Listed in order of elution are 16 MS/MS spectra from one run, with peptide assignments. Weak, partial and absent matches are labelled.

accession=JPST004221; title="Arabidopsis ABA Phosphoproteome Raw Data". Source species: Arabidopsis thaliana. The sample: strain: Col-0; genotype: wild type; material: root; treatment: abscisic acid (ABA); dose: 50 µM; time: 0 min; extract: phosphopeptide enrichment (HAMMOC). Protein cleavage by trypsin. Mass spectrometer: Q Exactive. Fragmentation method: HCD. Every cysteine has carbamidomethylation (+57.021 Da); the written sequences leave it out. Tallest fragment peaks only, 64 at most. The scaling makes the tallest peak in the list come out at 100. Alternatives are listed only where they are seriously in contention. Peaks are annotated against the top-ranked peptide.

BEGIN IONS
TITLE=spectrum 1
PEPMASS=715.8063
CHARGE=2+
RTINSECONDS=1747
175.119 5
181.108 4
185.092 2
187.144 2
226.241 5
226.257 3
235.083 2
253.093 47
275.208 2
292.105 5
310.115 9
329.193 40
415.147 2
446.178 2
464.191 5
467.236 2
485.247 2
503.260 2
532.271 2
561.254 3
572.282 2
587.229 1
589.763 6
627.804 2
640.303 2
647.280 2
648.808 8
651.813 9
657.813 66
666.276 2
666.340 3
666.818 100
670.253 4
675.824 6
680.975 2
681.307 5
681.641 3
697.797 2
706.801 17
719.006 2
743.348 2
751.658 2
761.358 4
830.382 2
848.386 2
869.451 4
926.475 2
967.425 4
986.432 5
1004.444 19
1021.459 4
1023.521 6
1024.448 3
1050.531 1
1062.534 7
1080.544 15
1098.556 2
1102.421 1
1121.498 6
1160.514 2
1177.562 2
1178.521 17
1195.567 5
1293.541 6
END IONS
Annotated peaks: 175.119 [y1 +R], 329.193 [y3 +PG], 670.253 [y6 +SSS[Phospho]], 967.425 [y9 +PSL], 1024.448 [y10 +G], 1121.498 [y11 +P], 561.254 [y11++], 1178.521 [y12 +G], 589.763 [y12++], 1293.541 [y13 +D], 647.280 [y13++], 253.093 [b2 +HD], 310.115 [b3 +G], 464.191 [b5 +PG], 761.358 [b8 +PSL], 848.386 [b9 +S], 1102.421 [b11 +SS[Phospho]], 485.247 [y5-H3PO4], 572.282 [y6-H3PO4], 869.451 [y9-H3PO4], 926.475 [y10-H3PO4], 1023.521 [y11-H3PO4], 1080.544 [y12-H3PO4], 1160.514 [y12-H2O], 1195.567 [y13-H3PO4], 235.083 [b2-H2O], 292.105 [b3-H2O], 446.178 [b5-H2O], 743.348 [b8-H2O], 830.382 [b9-H2O], 1004.444 [b11-H3PO4], 666.818 [precursor-H3PO4++], 706.801 [precursor-H2O++], 185.092 [internal PS]
Rank 1: HDGPGPSLSSS[Phospho]PGR
Conf.: good
Other possibilities: HDGPGPSLS[Phospho]SSPGR (speculative); HDGPGPSLSS[Phospho]SPGR (speculative)

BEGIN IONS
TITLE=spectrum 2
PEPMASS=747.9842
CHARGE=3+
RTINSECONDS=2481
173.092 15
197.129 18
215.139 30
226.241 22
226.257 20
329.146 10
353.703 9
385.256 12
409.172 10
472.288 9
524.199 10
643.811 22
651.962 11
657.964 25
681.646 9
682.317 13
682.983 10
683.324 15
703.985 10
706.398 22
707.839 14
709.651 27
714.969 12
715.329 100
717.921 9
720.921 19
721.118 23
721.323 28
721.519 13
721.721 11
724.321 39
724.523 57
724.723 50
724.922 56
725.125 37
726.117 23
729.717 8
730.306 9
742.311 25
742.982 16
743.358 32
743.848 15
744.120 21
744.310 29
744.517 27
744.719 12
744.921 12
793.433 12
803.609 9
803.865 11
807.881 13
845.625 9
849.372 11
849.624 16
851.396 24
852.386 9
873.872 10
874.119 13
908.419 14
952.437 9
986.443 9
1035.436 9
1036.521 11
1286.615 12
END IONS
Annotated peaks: 385.256 [y3 +PLR], 472.288 [y4 +S], 706.398 [y6 +PH], 353.703 [y6++], 793.433 [y7 +S], 1036.521 [y9 +NE], 1286.615 [y11 +SY], 643.811 [y11++], 707.839 [y12++ +Q], 743.358 [y13++ +A], 807.881 [y14++ +E], 851.396 [y15++ +S], 908.419 [y16++ +N], 1035.436 [y18++ +S[Phospho]S], 173.092 [b2 +TA], 986.443 [y18-H3PO4++], 329.146 [b4-H3PO4], 730.306 [b8-H3PO4], 715.329 [precursor-H3PO4+++], 742.311 [precursor-NH3+++]
Rank 1: TAS[Phospho]SNSEAQSYNESPHSPLR
Conf.: tentative
Other possibilities: TASS[Phospho]NSEAQSYNESPHSPLR (tentative)

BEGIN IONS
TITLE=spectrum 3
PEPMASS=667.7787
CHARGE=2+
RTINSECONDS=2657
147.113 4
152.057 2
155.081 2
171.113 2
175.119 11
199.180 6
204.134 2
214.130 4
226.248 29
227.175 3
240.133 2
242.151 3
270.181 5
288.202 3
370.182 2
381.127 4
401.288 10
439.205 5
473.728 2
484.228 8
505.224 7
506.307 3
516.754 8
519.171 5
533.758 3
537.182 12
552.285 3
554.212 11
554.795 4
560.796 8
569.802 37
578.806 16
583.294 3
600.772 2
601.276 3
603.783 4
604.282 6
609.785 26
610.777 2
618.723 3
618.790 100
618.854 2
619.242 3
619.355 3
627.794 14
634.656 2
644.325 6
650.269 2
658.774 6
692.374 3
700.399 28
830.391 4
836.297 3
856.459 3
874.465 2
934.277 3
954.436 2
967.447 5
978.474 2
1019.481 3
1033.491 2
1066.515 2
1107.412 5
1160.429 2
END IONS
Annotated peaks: 175.119 [y1 +R], 288.202 [y2 +I], 401.288 [y3 +L], 700.399 [y6 +PSD], 954.436 [y8 +SS[Phospho]], 214.130 [b2 +GR], 381.127 [b3 +S[Phospho]], 934.277 [b8], 1160.429 [b10 +LI], 856.459 [y8-H3PO4], 370.182 [b4-H3PO4], 537.182 [b5-H3PO4], 836.297 [b8-H3PO4], 618.790 [precursor-H3PO4++], 658.774 [precursor-H2O++], 199.180 [internal LI-CO], 227.175 [internal LI]
Rank 1: GRS[Phospho]SS[Phospho]PSDLIR
Conf.: good
Other possibilities: -

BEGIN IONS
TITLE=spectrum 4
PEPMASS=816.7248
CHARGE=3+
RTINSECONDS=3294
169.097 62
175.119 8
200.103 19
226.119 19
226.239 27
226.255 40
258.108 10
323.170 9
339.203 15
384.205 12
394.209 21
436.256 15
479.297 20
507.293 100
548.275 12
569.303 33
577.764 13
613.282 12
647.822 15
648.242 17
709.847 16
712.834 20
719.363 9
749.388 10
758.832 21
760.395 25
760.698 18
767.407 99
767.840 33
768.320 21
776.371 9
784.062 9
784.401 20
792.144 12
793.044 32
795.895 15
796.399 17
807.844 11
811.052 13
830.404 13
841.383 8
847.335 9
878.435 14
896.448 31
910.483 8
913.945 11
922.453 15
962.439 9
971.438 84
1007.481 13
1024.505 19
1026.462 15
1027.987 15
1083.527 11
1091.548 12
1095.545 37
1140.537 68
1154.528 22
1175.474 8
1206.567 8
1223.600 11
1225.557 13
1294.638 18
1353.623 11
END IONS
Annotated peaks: 569.303 [y5], 767.407 [y7 +PT], 384.205 [y7++], 896.448 [y8 +E], 1024.505 [y9 +Q], 1095.545 [y10 +A], 548.275 [y10++], 1223.600 [y11 +Q], 1294.638 [y12 +A], 647.822 [y12++], 795.895 [y15++ +PAQ], 971.438 [y18++ +PSS[Phospho]], 1027.987 [y19++ +I], 1140.537 [y21++ +PQ], 760.698 [y21+++], 793.044 [y22+++ +P], 169.097 [b2 +AP], 394.209 [b4 +PQ], 507.293 [b5 +I], 1026.462 [b10], 1154.528 [b11 +Q], 1225.557 [b12 +A], 1353.623 [b13 +Q], 749.388 [y7-H2O], 878.435 [y8-H2O], 1007.481 [y9-NH3], 1206.567 [y11-NH3], 830.404 [y16-H3PO4++], 922.453 [y18-H3PO4++], 962.439 [y18-H2O++], 1091.548 [y21-H3PO4++], 760.395 [b8-H3PO4], 479.297 [a5], 784.062 [precursor-H3PO4+++], 811.052 [precursor-NH3+++], 200.103 [internal AQ], 226.119 [internal PQ], 258.108 [internal QE], 323.170 [internal PPQ], 339.203 [internal PQI], 436.256 [internal PPQI], 648.242 [internal PSS[Phospho]PAQ], 784.401 [precursor-H3PO4+++ isotope], 796.399 [y15++ isotope]
Rank 1: APPQIPSS[Phospho]PAQAQAQEPTPTSHK
Conf.: good
Other possibilities: -

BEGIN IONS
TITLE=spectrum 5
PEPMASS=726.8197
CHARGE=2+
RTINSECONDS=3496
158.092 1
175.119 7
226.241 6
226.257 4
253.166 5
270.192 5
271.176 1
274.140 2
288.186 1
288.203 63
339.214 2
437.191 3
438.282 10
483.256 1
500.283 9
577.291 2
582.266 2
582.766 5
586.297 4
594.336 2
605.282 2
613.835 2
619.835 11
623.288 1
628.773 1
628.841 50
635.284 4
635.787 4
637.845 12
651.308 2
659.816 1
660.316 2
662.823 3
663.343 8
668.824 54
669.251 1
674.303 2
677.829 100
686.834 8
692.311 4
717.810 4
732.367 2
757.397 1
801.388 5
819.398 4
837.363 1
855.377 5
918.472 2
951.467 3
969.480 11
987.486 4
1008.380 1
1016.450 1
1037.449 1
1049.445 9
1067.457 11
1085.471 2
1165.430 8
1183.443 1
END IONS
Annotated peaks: 175.119 [y1 +R], 288.203 [y2 +L], 500.283 [y4 +PD], 663.343 [y5 +Y], 1016.450 [y8 +VSS[Phospho]], 1183.443 [y9 +S[Phospho]], 270.192 [b2 +LR], 437.191 [b3 +S[Phospho]], 623.288 [b5 +VS], 1165.430 [b9], 158.092 [y1-NH3], 271.176 [y2-NH3], 483.256 [y4-NH3], 732.367 [y6-H3PO4], 819.398 [y7-H3PO4], 918.472 [y8-H3PO4], 1085.471 [y9-H3PO4], 253.166 [b2-NH3], 339.214 [b3-H3PO4], 438.282 [b4-H3PO4], 605.282 [b5-H2O], 692.311 [b6-H3PO4], 855.377 [b7-H3PO4], 1067.457 [b9-H3PO4], 677.829 [precursor-H3PO4++], 717.810 [precursor-H2O++]
Rank 1: LRS[Phospho]VSS[Phospho]YPDLR
Conf.: good
Other possibilities: LRS[Phospho]VS[Phospho]SYPDLR (speculative)

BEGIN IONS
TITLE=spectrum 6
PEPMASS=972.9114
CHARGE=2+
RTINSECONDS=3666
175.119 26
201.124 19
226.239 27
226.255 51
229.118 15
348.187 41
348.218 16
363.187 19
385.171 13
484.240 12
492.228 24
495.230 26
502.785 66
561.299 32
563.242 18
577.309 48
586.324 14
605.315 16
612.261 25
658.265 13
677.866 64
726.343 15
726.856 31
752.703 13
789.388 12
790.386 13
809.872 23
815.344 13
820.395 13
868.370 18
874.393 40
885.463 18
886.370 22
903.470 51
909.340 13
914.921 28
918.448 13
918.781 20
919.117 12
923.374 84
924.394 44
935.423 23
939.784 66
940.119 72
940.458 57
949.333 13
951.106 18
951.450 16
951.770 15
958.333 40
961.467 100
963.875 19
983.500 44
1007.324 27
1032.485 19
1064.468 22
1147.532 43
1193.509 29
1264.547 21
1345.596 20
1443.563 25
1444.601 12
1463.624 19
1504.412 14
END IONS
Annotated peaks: 363.187 [y3 +SEK], 492.228 [y4 +E], 605.315 [y5 +I], 961.467 [y8 +PMQ], 1147.532 [y10 +GE], 1443.563 [y12 +S[Phospho]E], 815.344 [y14++ +SV], 229.118 [b2 +EV], 1345.596 [y12-H3PO4], 809.872 [y15-H3PO4++], 385.171 [b4-H2O], 484.240 [b5-H2O], 886.370 [b9-H3PO4], 201.124 [a2]
Rank 1: EVSSVS[Phospho]EGEPMQIESEK
Conf.: good
Other possibilities: -

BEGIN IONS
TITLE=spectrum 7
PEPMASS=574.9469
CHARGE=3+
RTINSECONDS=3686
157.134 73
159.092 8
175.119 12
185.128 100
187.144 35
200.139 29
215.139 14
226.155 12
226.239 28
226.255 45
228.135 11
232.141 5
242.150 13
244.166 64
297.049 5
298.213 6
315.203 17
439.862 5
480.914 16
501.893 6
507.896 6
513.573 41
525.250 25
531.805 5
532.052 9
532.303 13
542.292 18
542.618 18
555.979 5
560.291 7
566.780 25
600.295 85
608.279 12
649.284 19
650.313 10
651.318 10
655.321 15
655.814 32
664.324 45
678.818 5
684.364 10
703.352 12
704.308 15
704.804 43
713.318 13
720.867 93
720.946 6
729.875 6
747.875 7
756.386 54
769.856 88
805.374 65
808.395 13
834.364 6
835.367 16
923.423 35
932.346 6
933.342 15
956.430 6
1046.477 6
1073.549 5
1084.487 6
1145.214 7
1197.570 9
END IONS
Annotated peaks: 244.166 [y2 +PK], 315.203 [y3 +A], 1073.549 [y10], 649.284 [y12++ +GS[Phospho]], 713.318 [y13++ +Q], 769.856 [y14++ +L], 513.573 [y14+++], 805.374 [y15++ +A], 185.128 [b2 +IA], 298.213 [b3 +L], 226.155 [y2-H2O], 600.295 [y12-H3PO4++], 664.324 [y13-H3PO4++], 704.308 [y13-H2O++], 704.804 [y13-NH3++], 720.867 [y14-H3PO4++], 756.386 [y15-H3PO4++], 157.134 [a2], 542.292 [precursor-H3PO4+++], 242.150 [internal LQ]
Rank 1: IALQGS[Phospho]GGDRELMAPK
Conf.: good
Other possibilities: -

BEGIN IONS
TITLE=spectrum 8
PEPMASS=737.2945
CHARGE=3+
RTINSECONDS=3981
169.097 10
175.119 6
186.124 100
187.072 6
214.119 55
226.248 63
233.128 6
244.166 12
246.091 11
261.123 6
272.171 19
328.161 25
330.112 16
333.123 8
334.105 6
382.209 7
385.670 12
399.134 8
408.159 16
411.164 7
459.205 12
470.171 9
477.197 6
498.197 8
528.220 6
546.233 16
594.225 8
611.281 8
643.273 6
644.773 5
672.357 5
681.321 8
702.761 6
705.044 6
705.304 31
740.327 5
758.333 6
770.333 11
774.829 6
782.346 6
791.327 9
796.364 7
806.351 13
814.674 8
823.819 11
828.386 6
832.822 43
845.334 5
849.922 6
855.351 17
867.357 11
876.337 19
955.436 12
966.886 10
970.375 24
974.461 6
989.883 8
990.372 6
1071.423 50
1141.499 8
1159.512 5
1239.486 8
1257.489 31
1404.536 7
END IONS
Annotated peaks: 244.166 [y2 +PK], 411.164 [y3 +S[Phospho]], 498.197 [y4 +S], 611.281 [y5 +L], 740.327 [y6 +E], 855.351 [y7 +D], 970.375 [y8 +D], 1071.423 [y9 +T], 1257.489 [y11 +GE], 1404.536 [y12 +M[Oxidation]], 702.761 [y12++], 832.822 [y14++ +PY], 876.337 [y15++ +S], 214.119 [b2 +NV], 328.161 [b3 +N], 459.205 [b4 +M], 546.233 [b5 +S], 806.351 [b7 +PY], 1159.512 [y11-H3PO4], 1239.486 [y11-H2O], 823.819 [y14-H2O++], 989.883 [y17-H2O++], 990.372 [y17-NH3++], 528.220 [b5-H2O], 186.124 [a2], 187.072 [internal GE], 233.128 [internal PY-CO], 246.091 [internal NM], 261.123 [internal PY], 333.123 [internal NMS], 334.105 [internal M[Oxidation]GE], 408.159 [internal PYM[Oxidation]], 594.225 [internal PYM[Oxidation]GE]
Rank 1: NVNMSPYM[Oxidation]GETDDELSS[Phospho]PK
Conf.: firm
Other possibilities: -

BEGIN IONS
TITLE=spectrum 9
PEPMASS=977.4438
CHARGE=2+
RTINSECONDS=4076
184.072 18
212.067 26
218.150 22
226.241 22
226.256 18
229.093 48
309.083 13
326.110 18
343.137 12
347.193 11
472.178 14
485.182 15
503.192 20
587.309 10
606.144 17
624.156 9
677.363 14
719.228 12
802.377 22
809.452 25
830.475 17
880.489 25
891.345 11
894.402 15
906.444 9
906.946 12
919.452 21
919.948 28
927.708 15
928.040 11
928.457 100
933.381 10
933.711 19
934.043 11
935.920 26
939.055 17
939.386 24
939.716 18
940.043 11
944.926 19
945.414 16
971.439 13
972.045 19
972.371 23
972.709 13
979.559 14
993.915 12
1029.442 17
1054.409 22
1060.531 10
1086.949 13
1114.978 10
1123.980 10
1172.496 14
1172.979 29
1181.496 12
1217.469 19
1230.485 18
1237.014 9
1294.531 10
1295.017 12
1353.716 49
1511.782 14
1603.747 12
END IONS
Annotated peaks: 809.452 [y7], 880.489 [y8 +A], 979.559 [y9 +V], 1353.716 [y12 +PNY], 677.363 [y12++], 1511.782 [y14 +GT], 503.192 [b5-H3PO4], 928.457 [precursor-H3PO4++]
Rank 1: T[Phospho]TCGTPNYVAPEVLSHK
Conf.: fair
Other possibilities: TT[Phospho]CGTPNYVAPEVLSHK (speculative)

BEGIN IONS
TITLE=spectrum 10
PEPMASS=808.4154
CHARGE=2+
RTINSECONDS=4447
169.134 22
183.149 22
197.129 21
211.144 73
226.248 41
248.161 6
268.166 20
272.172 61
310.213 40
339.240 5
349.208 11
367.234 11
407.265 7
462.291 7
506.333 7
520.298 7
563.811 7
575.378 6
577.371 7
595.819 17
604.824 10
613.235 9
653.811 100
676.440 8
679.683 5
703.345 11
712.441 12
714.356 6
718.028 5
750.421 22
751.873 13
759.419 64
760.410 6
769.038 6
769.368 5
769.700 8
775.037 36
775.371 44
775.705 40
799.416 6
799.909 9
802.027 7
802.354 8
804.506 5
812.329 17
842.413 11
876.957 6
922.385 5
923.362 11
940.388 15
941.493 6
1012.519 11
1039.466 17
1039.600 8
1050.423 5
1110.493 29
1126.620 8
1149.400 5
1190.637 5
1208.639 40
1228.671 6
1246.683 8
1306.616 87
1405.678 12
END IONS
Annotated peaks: 272.172 [y2 +PR], 613.235 [y5 +SSS[Phospho]], 812.329 [y7 +AQ], 940.388 [y8 +Q], 1039.466 [y9 +V], 1110.493 [y10 +A], 1306.616 [y12 +PV], 653.811 [y12++], 1405.678 [y13 +V], 703.345 [y13++], 751.873 [y14++ +P], 211.144 [b2 +LP], 310.213 [b3 +V], 407.265 [b4 +P], 506.333 [b5 +V], 577.371 [b6 +A], 676.440 [b7 +V], 714.356 [y7-H3PO4], 842.413 [y8-H3PO4], 922.385 [y8-H2O], 923.362 [y8-NH3], 1012.519 [y10-H3PO4], 1208.639 [y12-H3PO4], 604.824 [y12-H3PO4++], 1246.683 [b13-H3PO4], 183.149 [a2], 759.419 [precursor-H3PO4++], 799.416 [precursor-H2O++], 799.909 [precursor-NH3++], 169.134 [internal PV-CO], 197.129 [internal PV], 268.166 [internal PVA], 367.234 [internal VPVA]
Rank 1: LPVPVAVQAQSSS[Phospho]PR
Conf.: good
Other possibilities: LPVPVAVQAQS[Phospho]SSPR (speculative); LPVPVAVQAQSS[Phospho]SPR (speculative)

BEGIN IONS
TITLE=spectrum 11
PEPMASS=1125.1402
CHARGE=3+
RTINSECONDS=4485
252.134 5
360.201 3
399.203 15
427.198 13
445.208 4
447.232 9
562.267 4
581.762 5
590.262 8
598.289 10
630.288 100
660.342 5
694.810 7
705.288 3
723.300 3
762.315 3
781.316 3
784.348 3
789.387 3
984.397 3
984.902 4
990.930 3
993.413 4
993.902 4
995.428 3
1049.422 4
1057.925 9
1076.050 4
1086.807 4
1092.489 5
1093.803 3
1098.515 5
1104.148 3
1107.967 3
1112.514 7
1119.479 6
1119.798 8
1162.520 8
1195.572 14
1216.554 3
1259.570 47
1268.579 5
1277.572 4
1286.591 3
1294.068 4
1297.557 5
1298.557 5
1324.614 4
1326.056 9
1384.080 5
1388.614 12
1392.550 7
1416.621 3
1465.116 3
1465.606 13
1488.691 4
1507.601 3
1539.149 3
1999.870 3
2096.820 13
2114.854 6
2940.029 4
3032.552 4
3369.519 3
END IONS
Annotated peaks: 360.201 [y3 +ANR], 447.232 [y4 +S], 660.342 [y6 +NV], 789.387 [y7 +E], 1162.520 [y10 +PEM[Oxidation]], 581.762 [y10++], 1259.570 [y11 +P], 630.288 [y11++], 1388.614 [y12 +E], 694.810 [y12++], 995.428 [y17++], 1297.557 [y22++], 1326.056 [y23++ +G], 1465.116 [y25++ +YD], 445.208 [b4], 723.300 [b6 +YD], 993.413 [b17++], 2114.854 [b18 +E], 1057.925 [b18++], 1507.601 [b26++], 1098.515 [y10-CH4SO], 1195.572 [y11-CH4SO], 598.289 [y11-CH4SO++], 1324.614 [y12-CH4SO], 1294.068 [y23-CH4SO++], 427.198 [b4-H2O], 590.262 [b5-H2O], 705.288 [b6-H2O], 762.315 [b7-H2O], 1112.514 [b10-H2O], 1286.591 [b12-H3PO4], 984.397 [b17-H2O++], 984.902 [b17-NH3++], 2096.820 [b18-H2O], 1049.422 [b18-NH3++], 1092.489 [precursor-H3PO4+++], 252.134 [internal GPP]
Rank 1: EPAFYDGPPRSS[Phospho]PEM[Oxidation]EVEPPEM[Oxidation]ENVSANR
Conf.: fair
Other possibilities: EPAFYDGPPRS[Phospho]SPEM[Oxidation]EVEPPEM[Oxidation]ENVSANR (speculative)

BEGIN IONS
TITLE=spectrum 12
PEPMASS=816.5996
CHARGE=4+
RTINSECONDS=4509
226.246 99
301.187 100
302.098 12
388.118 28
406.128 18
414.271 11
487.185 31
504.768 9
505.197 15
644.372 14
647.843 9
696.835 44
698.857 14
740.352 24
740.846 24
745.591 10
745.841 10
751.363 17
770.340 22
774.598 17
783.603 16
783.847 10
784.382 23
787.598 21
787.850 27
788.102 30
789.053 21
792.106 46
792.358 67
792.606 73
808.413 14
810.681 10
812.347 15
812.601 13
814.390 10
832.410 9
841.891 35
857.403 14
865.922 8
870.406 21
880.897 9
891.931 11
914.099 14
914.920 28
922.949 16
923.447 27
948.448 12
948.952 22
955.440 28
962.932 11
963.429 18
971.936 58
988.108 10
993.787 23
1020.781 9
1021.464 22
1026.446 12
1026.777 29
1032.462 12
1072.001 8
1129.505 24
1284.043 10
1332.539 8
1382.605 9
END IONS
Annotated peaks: 301.187 [y3 +PGK], 414.271 [y4 +L], 504.768 [y9++], 647.843 [y12++ +ASQ], 784.382 [y15++ +GDT], 841.891 [y16++ +D], 948.448 [y18++ +NV], 751.363 [y21+++ +REA], 789.053 [y22+++ +I], 870.406 [y24+++ +DE], 988.108 [y27+++ +GS[Phospho]E], 1026.446 [y28+++ +D], 302.098 [b3 +ADD], 1332.539 [b25++], 792.106 [precursor-H3PO4++++], 812.347 [precursor-NH3++++], 792.358 [precursor-H3PO4++++ isotope], 792.606 [precursor-H3PO4++++ 2nd isotope], 812.601 [precursor-NH3++++ isotope], 948.952 [y18++ isotope], 1026.777 [y28+++ isotope]
Rank 1: ADDGS[Phospho]EDEIREANVDGDTASQHEAAWLPGK
Conf.: good
Other possibilities: -

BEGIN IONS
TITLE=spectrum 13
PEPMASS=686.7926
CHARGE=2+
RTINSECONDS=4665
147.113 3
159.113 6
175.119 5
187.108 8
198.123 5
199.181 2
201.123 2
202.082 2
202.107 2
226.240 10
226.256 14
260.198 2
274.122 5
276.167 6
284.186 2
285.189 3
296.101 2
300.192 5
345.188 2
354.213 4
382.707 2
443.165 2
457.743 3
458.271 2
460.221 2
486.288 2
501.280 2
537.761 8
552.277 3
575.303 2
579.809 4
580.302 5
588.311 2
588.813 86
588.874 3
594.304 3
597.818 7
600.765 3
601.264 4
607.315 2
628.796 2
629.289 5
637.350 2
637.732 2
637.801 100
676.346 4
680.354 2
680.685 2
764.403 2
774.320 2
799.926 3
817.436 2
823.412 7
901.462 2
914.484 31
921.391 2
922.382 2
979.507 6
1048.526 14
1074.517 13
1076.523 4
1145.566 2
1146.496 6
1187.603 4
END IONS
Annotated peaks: 175.119 [y1 +R], 276.167 [y2 +T], 443.165 [y3 +S[Phospho]], 774.320 [y6 +SMI], 921.391 [y7 +F], 296.101 [b2 +KS[Phospho]], 345.188 [y3-H3PO4], 458.271 [y4-H3PO4], 676.346 [y6-H3PO4], 823.412 [y7-H3PO4], 979.507 [y9-H3PO4], 1146.496 [y10-H3PO4], 198.123 [b2-H3PO4], 354.213 [b4-H3PO4], 501.280 [b5-H3PO4], 588.311 [b6-H3PO4], 637.801 [precursor-H3PO4++]
Rank 1: KS[Phospho]GVFSMIS[Phospho]TR
Conf.: firm
Other possibilities: -

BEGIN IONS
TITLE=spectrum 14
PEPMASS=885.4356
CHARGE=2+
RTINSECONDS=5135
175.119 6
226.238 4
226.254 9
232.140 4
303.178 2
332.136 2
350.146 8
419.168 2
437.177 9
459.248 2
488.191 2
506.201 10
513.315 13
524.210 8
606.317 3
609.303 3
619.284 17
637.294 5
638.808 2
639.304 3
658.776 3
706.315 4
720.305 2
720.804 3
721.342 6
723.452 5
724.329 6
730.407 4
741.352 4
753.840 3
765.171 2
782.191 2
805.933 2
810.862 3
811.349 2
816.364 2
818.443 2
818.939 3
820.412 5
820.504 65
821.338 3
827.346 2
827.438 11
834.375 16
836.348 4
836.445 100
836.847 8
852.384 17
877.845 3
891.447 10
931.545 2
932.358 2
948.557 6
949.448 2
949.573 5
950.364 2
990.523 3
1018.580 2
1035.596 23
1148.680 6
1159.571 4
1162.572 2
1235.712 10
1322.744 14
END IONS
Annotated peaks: 175.119 [y1 +R], 232.140 [y2 +G], 303.178 [y3 +A], 513.315 [y5 +PL], 723.452 [y7 +PL], 820.504 [y8 +P], 948.557 [y9 +Q], 1035.596 [y10 +S], 1148.680 [y11 +I], 1235.712 [y12 +S], 1322.744 [y13 +S], 730.407 [y14++ +H], 950.364 [b8], 524.210 [b9++ +P], 931.545 [y9-NH3], 350.146 [b3-H3PO4], 437.177 [b4-H3PO4], 637.294 [b6-H3PO4], 724.329 [b7-H3PO4], 852.384 [b8-H3PO4], 932.358 [b8-H2O], 1159.571 [b11-H3PO4], 836.445 [precursor-H3PO4++]
Rank 1: [Acetyl]-S[Phospho]THSSISQPPLPLAGR
Conf.: good
Other possibilities: [Acetyl]-ST[Phospho]HSSISQPPLPLAGR (speculative)

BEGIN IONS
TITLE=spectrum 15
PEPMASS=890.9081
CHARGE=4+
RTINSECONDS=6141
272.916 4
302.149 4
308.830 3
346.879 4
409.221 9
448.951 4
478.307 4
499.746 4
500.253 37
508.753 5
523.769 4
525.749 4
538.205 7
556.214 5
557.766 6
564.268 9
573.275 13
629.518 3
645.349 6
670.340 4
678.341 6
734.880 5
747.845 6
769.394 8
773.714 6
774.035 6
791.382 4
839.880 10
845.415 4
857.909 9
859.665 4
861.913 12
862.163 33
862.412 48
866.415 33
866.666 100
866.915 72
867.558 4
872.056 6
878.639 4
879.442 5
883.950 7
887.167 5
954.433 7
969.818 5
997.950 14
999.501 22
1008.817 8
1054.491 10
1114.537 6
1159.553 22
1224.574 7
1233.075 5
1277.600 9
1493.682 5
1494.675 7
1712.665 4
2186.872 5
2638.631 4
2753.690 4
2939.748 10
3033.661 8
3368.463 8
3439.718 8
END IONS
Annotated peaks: 409.221 [y3 +SFR], 645.349 [y5 +HV], 999.501 [y8 +PEQ], 500.253 [y8++], 1114.537 [y9 +D], 557.766 [y9++], 1277.600 [y10 +Y], 1493.682 [y12 +SE], 839.880 [y14++ +GQ], 954.433 [y16++ +TQ], 997.950 [y17++ +S], 1054.491 [y18++ +L], 1159.553 [y20++ +PL], 969.818 [y25+++], 556.214 [b5-H3PO4], 879.442 [b8-H3PO4], 508.753 [b9-H3PO4++], 573.275 [b10-H3PO4++], 678.341 [b12-H3PO4++], 734.880 [b13-H3PO4++], 3368.463 [b29-H2O], 866.415 [precursor-H3PO4++++], 866.666 [precursor-H3PO4++++ isotope], 866.915 [precursor-H3PO4++++ 2nd isotope], 1494.675 [y12 isotope]
Rank 1: S[Phospho]SFHDPILHEPLLSTQGQSEYDPEQHVSFR
Conf.: tentative
Other possibilities: SS[Phospho]FHDPILHEPLLSTQGQSEYDPEQHVSFR (speculative)

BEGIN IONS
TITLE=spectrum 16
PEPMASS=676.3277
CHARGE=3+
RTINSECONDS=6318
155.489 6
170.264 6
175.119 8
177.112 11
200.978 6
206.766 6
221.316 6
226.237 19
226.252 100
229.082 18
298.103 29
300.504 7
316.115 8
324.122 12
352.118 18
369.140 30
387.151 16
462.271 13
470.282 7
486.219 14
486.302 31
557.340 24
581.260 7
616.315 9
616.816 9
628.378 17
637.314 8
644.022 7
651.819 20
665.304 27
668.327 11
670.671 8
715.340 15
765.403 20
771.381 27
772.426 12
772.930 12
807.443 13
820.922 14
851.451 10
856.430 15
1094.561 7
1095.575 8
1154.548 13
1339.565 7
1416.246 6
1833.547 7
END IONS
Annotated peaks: 175.119 [y1 +R], 486.302 [y4 +PIT], 557.340 [y5 +A], 628.378 [y6 +A], 665.304 [y11++], 771.381 [y13++ +LV], 820.922 [y14++ +V], 856.430 [y15++ +A], 229.082 [b2 +[Acetyl]-GE], 316.115 [b3 +S], 387.151 [b4 +A], 486.219 [b5 +V], 1094.561 [y10-H3PO4], 616.315 [y11-H3PO4++], 807.443 [y15-H3PO4++], 298.103 [b3-H2O], 369.140 [b4-H2O], 1154.548 [b11-H3PO4], 616.816 [y11-H3PO4++ isotope]
Rank 1: [Acetyl]-GESAVLVHSYS[Phospho]FAAPITR
Conf.: tentative
Other possibilities: [Acetyl]-GESAVLVHS[Phospho]YSFAAPITR (tentative)